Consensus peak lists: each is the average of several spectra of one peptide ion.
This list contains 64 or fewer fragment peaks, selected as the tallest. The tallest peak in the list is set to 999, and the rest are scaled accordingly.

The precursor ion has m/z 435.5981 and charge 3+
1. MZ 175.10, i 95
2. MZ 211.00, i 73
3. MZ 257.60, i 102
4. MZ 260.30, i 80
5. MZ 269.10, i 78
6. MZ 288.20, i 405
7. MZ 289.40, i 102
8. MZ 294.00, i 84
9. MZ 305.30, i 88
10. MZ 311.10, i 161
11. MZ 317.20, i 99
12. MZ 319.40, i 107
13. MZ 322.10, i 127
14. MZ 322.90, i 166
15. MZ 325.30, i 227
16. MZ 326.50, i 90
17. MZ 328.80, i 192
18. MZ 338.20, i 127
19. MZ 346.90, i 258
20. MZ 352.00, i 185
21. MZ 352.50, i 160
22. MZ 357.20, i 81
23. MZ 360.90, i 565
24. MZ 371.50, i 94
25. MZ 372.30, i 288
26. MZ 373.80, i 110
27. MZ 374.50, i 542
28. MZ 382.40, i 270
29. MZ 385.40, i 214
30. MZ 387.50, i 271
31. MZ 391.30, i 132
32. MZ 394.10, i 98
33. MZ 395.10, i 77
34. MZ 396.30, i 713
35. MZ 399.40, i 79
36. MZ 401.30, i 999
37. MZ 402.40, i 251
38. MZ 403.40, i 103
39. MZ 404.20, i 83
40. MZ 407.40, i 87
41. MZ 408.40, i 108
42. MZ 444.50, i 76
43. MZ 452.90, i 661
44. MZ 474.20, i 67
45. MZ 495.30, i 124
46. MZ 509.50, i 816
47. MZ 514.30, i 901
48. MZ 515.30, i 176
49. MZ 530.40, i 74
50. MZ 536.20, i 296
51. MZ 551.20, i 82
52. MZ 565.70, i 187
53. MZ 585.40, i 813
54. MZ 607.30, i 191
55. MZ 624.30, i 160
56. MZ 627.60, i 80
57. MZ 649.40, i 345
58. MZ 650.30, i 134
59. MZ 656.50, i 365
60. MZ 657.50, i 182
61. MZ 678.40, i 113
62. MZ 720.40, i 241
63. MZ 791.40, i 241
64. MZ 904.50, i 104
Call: AGHNGVLAALLLR - almost certain, 99%
Elemental formula: C58H101N19O15 | Calculated monoisotopic mass: 1303.7725 Da | Source protein: Regulator of RpoS (rssB, P0AEV1) | Position in protein: 208-220 | Species: Escherichia coli
What each peak is: y1 (175.10) | b6++ (269.10) | y2 (288.20) | b7++ (325.30) | y6++ (328.80) | b8++ (360.90) | y7++ (385.40) | b9++ (396.30) | y3 (401.30) | y3 isotope (402.40) | b10++ (452.90) | b11++ (509.50) | y4 (514.30) | y4 isotope (515.30) | b6 (536.20) | y5 (585.40) | b7 (649.40) | b7 isotope (650.30) | y6 (656.50) | y6 isotope (657.50) | b8 (720.40) | b9 (791.40) | b10 (904.50)

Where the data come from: Material from Escherichia coli was analysed. The technique used to fragment the peptides was CID. Low-resolution MS/MS; allow 0.5 m/z on fragment masses.